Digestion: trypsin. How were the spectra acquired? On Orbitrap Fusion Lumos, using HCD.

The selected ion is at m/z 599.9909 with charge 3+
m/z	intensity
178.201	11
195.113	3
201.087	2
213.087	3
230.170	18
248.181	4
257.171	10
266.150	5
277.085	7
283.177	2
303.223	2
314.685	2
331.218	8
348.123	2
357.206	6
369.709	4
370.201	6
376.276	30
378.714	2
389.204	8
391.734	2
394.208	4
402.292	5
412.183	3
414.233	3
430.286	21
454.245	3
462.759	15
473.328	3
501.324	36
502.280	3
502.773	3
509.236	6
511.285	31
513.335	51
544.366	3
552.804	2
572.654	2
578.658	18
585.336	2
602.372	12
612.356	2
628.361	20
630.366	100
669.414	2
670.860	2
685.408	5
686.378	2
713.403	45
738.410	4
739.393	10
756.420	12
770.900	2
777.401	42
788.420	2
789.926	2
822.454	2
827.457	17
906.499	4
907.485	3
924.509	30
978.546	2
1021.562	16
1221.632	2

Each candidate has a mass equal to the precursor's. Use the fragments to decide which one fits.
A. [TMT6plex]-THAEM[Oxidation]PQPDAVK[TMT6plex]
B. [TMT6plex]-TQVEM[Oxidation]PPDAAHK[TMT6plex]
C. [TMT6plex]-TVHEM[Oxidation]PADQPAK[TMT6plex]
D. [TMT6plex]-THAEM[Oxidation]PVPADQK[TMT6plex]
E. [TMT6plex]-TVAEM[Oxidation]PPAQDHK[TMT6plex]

E - [TMT6plex]-TVAEM[Oxidation]PPAQDHK[TMT6plex].

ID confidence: firm, 99%
Matched peaks: {"y1+": 376.276, "y2+": 513.335, "y2++": 257.171, "y3+": 628.361, "y3++": 314.685, "y4+": 756.420, "y4++": 378.714, "y5+": 827.457, "y5++": 414.233, "y6+": 924.509, "y6++": 462.759, "y7+": 1021.562, "y7++": 511.285, "b1+": 331.218, "b2+": 430.286, "b3+": 501.324, "b4+": 630.366, "b5+": 777.401, "y4-H2O+": 738.410, "y4-NH3+": 739.393, "y4-H2O++": 369.709, "y4-NH3++": 370.201, "y6-H2O+": 906.499, "y6-NH3+": 907.485, "y6-NH3++": 454.245, "y7-H2O++": 502.280, "y7-NH3++": 502.773, "b4-H2O+": 612.356, "b5-CH4SO+": 713.403, "b8-CH4SO+": 978.546, "b10-CH4SO+": 1221.632, "a1+": 303.223, "a2+": 402.292, "a3+": 473.328, "a4+": 602.372, "p-CH4SO+++": 578.658, "internal-PP": 195.113, "internal-AE": 201.087, "internal-PPA": 266.150, "internal-EM[Oxidation]": 277.085, "internal-AEM[Oxidation]": 348.123, "internal-PPAQ": 394.208, "internal-PAQD": 412.183, "internal-PPAQD": 509.236, "tag ion": 230.170}